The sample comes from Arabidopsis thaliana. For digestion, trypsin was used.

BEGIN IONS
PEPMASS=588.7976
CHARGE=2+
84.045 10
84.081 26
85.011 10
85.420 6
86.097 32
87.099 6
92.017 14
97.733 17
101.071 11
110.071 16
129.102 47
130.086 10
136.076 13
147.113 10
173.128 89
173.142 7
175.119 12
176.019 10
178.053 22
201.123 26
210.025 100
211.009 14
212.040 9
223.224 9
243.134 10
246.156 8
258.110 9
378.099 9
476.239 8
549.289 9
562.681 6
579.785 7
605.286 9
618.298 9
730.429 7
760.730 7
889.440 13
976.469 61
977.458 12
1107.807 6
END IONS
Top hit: TVSGGGIETEAR (99%)
Theoretical neutral mass: 1175.5782 Da
Explained intensity: 38%
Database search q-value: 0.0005
Observed mass: 1175.581 Da
Explained peaks:
| m/z | ion |
|---|---|
| 175.119 | y1 |
| 246.156 | y2 |
| 605.286 | y5 |
| 889.440 | y9 |
| 976.469 | y10 |
| 201.123 | b2 |
| 173.128 | a2 |
| 579.785 | precursor-H2O++ |
| 84.045 | Imm-E-H2O |
| 86.097 | Imm-L/I |
| 87.099 | Imm-L/I isotope |